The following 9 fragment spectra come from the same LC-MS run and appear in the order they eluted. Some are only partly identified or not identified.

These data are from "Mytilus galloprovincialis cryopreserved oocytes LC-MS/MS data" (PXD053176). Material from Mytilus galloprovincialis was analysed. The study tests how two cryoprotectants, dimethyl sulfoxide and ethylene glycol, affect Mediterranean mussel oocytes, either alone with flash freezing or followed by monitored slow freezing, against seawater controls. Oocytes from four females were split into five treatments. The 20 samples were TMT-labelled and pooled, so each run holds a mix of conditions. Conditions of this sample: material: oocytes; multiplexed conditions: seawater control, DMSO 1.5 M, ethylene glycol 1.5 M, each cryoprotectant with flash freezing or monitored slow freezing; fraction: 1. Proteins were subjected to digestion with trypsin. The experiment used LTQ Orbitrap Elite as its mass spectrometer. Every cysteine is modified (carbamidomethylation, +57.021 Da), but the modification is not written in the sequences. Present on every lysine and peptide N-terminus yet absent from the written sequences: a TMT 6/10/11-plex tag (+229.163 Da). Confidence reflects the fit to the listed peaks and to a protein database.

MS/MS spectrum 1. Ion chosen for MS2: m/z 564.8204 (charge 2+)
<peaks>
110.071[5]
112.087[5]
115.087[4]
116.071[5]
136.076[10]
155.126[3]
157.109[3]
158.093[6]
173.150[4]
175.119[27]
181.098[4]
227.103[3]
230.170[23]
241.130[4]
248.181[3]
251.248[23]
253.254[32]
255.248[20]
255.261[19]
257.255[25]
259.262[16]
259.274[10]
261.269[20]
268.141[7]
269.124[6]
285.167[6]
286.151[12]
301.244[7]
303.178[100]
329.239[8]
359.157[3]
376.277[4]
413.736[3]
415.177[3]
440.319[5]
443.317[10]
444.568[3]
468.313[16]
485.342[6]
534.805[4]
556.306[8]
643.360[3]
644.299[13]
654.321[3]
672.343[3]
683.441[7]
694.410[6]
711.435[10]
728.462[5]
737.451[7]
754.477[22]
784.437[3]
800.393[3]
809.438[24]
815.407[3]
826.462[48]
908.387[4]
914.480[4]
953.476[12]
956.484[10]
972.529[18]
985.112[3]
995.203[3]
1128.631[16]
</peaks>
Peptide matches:
  VRPEDQR	likely
Matched peaks:
112.09 → R-NH3 immonium
157.11 → y1-H2O
158.09 → y1-NH3
175.12 → y1
227.10 → int PE
230.17 → cleaved tag
285.17 → y2-H2O
286.15 → y2-NH3
301.24 → a1
303.18 → y2
329.24 → b1
413.74 → b5^2+
468.31 → b2-NH3
485.34 → b2
556.31 → precursor-NH3^2+
644.30 → y5
683.44 → a4
694.41 → b4-NH3
711.44 → b4
809.44 → b5-NH3
826.46 → b5
1128.63 → precursor

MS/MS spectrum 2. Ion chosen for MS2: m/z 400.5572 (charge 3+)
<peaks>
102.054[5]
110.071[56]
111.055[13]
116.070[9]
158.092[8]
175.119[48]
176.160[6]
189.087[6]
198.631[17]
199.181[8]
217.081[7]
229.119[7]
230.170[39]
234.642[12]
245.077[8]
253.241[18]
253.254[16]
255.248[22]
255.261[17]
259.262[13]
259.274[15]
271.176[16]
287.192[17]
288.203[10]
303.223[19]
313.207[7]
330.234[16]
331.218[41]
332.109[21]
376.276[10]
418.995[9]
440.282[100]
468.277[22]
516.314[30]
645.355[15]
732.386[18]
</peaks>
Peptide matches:
  THSEDLIR	probable
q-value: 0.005
Matched peaks:
102.05 → E immonium
110.07 → H immonium
158.09 → y1-NH3
175.12 → y1
189.09 → int SE-CO
217.08 → int SE
229.12 → int DL
230.17 → cleaved tag
234.64 → b2^2+
245.08 → int ED
271.18 → y2-NH3
288.20 → y2
303.22 → a1
331.22 → b1
332.11 → int SED
440.28 → a2
468.28 → b2
516.31 → y4
645.36 → y5
732.39 → y6

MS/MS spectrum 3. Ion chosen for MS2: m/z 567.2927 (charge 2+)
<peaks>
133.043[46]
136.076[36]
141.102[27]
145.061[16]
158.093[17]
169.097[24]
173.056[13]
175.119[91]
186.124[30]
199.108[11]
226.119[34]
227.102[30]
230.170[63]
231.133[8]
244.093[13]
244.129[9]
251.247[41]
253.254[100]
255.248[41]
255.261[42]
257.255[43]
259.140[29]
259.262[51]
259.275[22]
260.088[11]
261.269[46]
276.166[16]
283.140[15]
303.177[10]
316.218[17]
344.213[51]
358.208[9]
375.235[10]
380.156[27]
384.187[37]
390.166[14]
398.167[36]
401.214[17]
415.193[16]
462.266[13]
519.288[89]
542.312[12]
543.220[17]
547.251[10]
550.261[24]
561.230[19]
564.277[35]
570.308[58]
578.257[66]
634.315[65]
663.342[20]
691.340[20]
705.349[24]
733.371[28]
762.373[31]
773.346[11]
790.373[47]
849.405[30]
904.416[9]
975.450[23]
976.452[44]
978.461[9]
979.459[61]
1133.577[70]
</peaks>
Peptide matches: not identified

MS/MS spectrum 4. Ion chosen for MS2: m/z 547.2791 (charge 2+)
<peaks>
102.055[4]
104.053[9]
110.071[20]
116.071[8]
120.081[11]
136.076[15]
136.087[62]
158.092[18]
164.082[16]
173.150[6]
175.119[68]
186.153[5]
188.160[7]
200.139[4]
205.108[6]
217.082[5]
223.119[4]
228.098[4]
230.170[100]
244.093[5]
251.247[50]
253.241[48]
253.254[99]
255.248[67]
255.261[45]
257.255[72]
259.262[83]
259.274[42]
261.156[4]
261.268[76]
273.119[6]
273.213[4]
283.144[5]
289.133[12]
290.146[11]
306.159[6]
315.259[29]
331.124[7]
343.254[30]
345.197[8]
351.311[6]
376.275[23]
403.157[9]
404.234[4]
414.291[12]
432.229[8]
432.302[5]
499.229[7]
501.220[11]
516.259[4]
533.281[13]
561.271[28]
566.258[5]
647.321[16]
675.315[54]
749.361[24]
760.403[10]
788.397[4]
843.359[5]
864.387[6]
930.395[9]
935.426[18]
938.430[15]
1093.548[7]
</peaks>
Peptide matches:
  DSENIMR	probable
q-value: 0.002
Matched peaks:
102.06 → E immonium
104.05 → M immonium
158.09 → y1-NH3
175.12 → y1
230.17 → cleaved tag
289.13 → y2-NH3
306.16 → y2
345.20 → b1
404.23 → a2
432.23 → b2
516.26 → y4-NH3
533.28 → y4
561.27 → b3
647.32 → a4
675.32 → b4
749.36 → y6
760.40 → a5
788.40 → b5
1093.55 → precursor

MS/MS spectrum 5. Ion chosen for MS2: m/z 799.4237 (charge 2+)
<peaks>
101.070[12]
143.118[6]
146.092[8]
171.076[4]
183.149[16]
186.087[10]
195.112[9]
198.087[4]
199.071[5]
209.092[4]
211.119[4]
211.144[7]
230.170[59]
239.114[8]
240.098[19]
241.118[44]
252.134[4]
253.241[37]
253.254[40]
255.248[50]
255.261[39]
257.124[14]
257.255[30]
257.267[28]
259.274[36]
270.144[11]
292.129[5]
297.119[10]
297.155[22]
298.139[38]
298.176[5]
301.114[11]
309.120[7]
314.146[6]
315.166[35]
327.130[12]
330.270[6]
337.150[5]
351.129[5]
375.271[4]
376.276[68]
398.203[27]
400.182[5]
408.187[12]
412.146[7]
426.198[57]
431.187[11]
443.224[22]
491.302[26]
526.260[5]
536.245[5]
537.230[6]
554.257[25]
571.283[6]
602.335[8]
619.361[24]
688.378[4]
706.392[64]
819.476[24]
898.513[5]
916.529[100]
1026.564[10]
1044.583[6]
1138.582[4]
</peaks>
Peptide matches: no peptide assigned

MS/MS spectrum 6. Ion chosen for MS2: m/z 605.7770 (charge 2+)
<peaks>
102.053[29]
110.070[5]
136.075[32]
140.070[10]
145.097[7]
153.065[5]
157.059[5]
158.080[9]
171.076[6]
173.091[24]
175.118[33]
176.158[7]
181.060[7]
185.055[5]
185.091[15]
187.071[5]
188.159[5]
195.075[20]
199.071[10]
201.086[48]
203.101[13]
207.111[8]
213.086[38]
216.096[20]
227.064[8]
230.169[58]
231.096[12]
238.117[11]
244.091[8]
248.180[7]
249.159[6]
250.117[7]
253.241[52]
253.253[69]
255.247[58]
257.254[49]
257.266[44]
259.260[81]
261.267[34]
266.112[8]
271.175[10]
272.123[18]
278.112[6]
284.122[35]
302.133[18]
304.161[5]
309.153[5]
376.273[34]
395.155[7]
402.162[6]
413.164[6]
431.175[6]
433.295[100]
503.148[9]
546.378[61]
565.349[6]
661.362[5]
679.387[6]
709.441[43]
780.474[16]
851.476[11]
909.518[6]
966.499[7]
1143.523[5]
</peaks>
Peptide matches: no peptide assigned

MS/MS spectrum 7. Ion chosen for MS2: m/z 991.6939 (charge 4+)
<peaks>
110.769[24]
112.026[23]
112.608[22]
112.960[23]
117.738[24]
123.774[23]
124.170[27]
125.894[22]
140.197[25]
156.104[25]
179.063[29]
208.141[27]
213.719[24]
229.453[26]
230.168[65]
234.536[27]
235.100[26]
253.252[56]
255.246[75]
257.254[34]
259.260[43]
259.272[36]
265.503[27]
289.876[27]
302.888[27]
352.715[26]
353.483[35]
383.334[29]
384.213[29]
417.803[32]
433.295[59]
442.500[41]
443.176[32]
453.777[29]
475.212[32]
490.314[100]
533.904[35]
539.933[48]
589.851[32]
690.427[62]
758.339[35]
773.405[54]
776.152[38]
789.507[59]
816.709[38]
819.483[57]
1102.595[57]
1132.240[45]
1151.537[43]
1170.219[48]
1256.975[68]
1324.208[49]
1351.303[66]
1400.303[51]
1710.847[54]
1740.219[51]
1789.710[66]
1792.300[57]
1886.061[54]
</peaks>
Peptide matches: unidentified

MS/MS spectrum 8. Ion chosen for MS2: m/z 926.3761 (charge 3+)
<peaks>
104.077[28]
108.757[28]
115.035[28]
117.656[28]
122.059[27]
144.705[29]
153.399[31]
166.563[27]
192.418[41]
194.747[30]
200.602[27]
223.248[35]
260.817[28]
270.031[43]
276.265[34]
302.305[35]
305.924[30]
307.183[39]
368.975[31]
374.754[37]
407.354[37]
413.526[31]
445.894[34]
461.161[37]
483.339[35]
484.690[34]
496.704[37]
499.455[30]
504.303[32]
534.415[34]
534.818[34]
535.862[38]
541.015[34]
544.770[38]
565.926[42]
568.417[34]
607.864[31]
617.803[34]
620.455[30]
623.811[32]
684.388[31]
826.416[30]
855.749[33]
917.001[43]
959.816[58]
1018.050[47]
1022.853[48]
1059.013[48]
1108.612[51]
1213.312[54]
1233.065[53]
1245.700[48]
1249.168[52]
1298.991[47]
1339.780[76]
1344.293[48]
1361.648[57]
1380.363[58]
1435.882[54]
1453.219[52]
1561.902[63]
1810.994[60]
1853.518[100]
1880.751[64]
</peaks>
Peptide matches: none found

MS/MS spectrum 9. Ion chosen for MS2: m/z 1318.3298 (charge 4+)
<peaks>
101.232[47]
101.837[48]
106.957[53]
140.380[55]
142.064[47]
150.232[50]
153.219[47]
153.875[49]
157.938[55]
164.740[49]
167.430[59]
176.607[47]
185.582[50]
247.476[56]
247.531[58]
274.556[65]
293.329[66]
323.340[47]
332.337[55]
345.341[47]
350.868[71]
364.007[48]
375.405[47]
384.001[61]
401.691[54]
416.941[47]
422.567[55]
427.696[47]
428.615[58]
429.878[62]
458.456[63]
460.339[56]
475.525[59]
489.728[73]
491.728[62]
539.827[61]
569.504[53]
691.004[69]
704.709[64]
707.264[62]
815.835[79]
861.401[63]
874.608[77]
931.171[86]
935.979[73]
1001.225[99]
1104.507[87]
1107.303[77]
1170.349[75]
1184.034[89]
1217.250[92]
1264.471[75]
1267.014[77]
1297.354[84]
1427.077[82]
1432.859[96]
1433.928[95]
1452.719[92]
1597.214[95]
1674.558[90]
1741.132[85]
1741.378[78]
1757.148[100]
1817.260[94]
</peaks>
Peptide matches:
  M(ox)VTVDDEETSPFLLM(ox)EPPWVPDNECDCCQSCRGKFDFLR	possible
  WSLSEGNTTGPHHEEYDSEFVDVEGDEMESSHRSRSYMSEDHR	unlikely
Matched peaks, assuming the first:
1184.03 → y16^2+